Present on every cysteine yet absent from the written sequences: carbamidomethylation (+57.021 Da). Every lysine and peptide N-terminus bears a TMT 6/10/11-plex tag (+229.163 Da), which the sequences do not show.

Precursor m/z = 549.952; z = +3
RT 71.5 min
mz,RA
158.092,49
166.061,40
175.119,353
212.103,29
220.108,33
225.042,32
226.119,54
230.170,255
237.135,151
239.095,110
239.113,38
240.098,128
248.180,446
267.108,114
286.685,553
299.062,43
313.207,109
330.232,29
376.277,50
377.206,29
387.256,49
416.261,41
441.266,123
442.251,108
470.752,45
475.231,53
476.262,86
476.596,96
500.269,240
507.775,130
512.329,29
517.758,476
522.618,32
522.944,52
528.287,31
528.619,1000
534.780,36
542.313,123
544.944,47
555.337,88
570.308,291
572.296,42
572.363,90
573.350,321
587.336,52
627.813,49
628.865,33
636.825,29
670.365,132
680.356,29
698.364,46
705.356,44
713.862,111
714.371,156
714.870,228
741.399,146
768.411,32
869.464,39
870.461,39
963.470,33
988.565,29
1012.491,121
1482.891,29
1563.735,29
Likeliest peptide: M[+15.9949]QEQQADLQRR
Certainty: 0.99
Lower-ranked matches: n/a
Modified residues: oxidation on M1 | Elemental formula: C63[13C]4H115N22[15N]O23S | Monoisotopic mass: 1646.8361 Da | Protein match: Dynactin subunit 1 (DCTN1, Q14203) | Position in protein: 265-275 | Protein's organism: Homo sapiens | Order not fixed by the main ion series: Q4-D7, L8-R10
Fragment matches: y1 = 175.119; y4 = 572.363; y4(2+) = 286.685; y8(2+) = 507.775; y9(2+) = 572.296; b1 = 377.206; y1-17 = 158.092; y2-18 = 313.207; y3-18 = 441.266; y3-17 = 442.251; y4-17 = 555.337; y5-17 = 670.365; y6-17 = 741.399; y7-17 = 869.464; y10-17(2+) = 627.813; b3-64 = 570.308; b4-64 = 698.364; b7-64 = 1012.491; p-64(3+) = 528.619; tag ion = 230.170; y7-17 isotope = 870.461

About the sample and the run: Source species: Homo sapiens. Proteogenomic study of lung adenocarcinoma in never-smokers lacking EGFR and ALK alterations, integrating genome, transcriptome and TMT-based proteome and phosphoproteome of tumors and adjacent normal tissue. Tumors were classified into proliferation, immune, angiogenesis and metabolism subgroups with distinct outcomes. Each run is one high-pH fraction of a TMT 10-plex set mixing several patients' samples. Conditions of this sample: material: lung tissue; clinical group: never-smoker lung adenocarcinoma without EGFR or ALK alteration; extract: tryptic peptides, high-pH reversed-phase fraction, global proteome; fraction: 9. Proteins were proteolysed with trypsin. Note that the data were acquired on Q Exactive with HCD fragmentation.